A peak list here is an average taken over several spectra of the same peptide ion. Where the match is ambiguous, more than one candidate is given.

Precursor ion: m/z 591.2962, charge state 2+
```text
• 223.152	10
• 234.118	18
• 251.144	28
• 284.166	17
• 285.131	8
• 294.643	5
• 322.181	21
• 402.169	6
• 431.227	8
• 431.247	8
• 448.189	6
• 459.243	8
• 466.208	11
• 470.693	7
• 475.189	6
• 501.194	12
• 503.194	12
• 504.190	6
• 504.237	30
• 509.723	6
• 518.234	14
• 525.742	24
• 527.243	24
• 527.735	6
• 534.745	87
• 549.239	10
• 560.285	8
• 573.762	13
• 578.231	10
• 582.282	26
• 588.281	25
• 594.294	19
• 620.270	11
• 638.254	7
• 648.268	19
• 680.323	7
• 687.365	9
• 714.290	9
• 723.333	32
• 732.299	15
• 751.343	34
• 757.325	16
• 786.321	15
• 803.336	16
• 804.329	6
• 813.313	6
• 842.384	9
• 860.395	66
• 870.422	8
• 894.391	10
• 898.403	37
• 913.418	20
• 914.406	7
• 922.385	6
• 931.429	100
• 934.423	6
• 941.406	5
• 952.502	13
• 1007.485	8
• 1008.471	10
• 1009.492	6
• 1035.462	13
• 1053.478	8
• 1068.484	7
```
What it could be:
- LHAHEYFHK | near certain, 99%
Formula: C56H76N16O13 | Theoretical neutral mass: 1180.5778 Da | Share of listed intensity explained: 66% | Bonds covered: 8 of 8 | Residues the ladder does not order: none
Labelled peaks: y7 at 931.429; y8++ at 534.745; y6 at 860.395; b7 at 898.403; b6 at 751.343; y5 at 723.333; b2 at 251.144; prec-H2O++ at 582.282; b5 at 588.281; y8-H2O++ at 525.742; b3 at 322.181; y7-H2O at 913.418; y4 at 594.294; y2 at 284.166; b8++ at 518.234; b8 at 1035.462; internal AHEY at 501.194; y7++ at 466.208; a2 at 223.152; y6-H2O at 842.384; y3 at 431.227; b4 at 459.243; a4 at 431.247; a7 at 870.422; internal FH at 285.131; a5 at 560.285; y8 at 1068.484; y7-NH3 at 914.406; internal HAHE at 475.189; internal YFH at 448.189; b5++ at 294.643

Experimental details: Biological source: Zea mays. These are CID spectra.